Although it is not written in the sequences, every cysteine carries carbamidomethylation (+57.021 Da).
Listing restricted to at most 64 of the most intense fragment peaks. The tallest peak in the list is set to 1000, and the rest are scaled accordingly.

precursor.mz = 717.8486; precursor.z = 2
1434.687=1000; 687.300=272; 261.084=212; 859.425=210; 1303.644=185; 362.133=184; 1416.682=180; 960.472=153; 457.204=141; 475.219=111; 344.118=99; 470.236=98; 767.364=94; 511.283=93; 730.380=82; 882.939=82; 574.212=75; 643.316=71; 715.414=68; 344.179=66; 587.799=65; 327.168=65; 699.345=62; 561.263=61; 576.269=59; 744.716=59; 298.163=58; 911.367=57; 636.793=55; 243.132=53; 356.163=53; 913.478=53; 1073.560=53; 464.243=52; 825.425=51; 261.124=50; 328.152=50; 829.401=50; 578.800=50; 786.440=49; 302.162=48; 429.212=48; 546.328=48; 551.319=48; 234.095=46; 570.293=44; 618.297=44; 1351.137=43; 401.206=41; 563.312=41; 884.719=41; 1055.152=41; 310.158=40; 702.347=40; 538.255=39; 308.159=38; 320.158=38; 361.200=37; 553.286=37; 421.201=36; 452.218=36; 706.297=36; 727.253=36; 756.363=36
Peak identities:
470.236	y4
730.380	y6
859.425	y7
960.472	y8
1073.560	y9
587.799	y10²⁺
1303.644	y11
261.084	b2
362.133	b3
475.219	b4
576.269	b5
452.218	y4-H2O
578.800	y10-H2O²⁺
643.316	y11-H2O²⁺
457.204	b4-H2O
687.300	b6-H2O
1434.687	parent
344.179	internal-ETL
Best hit: METLTEIFHADK
Probability correct: 0.99
Molecular formula: C63H99N15O21S | Precursor mass error: -2.4 ppm | Intensity explained: 55% | Backbone bonds with an ion: 7 of 11 | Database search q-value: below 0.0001 | Observed mass: 1433.683 Da

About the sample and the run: Proteolysis was carried out with trypsin.